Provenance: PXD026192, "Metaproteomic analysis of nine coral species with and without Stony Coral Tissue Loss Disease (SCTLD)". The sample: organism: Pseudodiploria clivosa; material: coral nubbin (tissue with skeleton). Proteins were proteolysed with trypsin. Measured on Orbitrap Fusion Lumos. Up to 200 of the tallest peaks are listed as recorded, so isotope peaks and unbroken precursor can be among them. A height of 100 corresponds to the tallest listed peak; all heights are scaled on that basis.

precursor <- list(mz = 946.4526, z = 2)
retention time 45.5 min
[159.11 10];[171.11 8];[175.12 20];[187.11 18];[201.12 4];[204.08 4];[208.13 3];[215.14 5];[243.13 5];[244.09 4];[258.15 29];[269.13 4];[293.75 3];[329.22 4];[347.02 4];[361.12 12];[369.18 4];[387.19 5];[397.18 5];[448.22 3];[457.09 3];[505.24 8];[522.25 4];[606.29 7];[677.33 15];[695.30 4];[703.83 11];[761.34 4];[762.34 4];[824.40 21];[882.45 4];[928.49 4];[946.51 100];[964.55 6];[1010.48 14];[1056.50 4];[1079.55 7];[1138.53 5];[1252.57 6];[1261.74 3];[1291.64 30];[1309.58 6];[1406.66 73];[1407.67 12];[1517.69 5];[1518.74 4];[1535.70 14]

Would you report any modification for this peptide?
No, none to report.

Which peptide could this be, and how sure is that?
1. SVAVEPGNQWFATGSADR (confidence 0.99)

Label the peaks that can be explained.
175.12 → y1
448.22 → y4
505.24 → y5
606.29 → y6
677.33 → y7
824.40 → y8
1010.48 → y9
1138.53 → y10
1252.57 → y11
1309.58 → y12
1406.66 → y13
703.83 → y13++
1535.70 → y14
187.11 → b2
258.15 → b3
1517.69 → y14-H2O
159.11 → a2
171.11 → internal-VA
269.13 → internal-PGN
397.18 → internal-PGNQ

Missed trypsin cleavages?
None present.

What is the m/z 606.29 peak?
Ion y6 is the peak at m/z 606.29: the last 6 residues (TGSADR), charge 1+.

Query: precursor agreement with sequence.
Theoretical m/z 946.4503; mass error +2.4 ppm.

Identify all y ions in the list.
y1, y4, y5, y6, y7, y8, y9, y10, y11, y12, y13 and y14.